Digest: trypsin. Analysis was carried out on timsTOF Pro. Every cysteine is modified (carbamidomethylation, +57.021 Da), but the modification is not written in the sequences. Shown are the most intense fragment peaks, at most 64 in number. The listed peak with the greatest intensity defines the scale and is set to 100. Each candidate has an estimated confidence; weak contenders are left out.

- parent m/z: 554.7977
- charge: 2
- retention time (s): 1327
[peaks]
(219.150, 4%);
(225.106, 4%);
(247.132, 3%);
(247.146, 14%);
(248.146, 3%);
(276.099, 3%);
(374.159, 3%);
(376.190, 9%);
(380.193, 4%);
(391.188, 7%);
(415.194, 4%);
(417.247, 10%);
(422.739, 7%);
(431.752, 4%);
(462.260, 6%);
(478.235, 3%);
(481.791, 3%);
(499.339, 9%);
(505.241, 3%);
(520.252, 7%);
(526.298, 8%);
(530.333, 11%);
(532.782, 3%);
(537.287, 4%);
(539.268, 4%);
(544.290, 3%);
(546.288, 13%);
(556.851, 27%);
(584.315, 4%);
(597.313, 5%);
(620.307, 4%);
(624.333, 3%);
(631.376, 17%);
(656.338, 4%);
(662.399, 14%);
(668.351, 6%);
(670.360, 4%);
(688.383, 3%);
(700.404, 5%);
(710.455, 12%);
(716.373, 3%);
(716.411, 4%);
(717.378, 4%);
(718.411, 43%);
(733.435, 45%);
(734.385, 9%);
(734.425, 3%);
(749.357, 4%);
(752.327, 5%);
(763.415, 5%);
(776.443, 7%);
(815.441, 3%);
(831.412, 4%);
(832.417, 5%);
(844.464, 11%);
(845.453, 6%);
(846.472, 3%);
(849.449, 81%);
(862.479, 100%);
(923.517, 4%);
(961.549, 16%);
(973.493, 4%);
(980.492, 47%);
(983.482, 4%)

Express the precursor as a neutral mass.
1107.581 Da, calculated as (m/z − 1.00728) × 2.

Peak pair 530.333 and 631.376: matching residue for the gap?
The interval measures 101.043 and matches threonine (T), residue mass 101.048.

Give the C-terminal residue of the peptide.
Arginine, i.e. R.

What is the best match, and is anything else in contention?
KMMSTIIER
Conf.: firm
Next best: n/a

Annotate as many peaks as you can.
374.159 b3-NH3, 391.188 b3, 417.247 y3, 530.333 y4, 546.288 precursor-NH3++, 631.376 y5, 700.404 y6-H2O, 718.411 y6, 832.417 y7-NH3, 849.449 y7, 980.492 y8

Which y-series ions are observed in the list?
y3, y4, y5, y6, y7 and y8.

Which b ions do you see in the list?
b3.

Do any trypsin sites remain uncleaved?
1 found, after K1.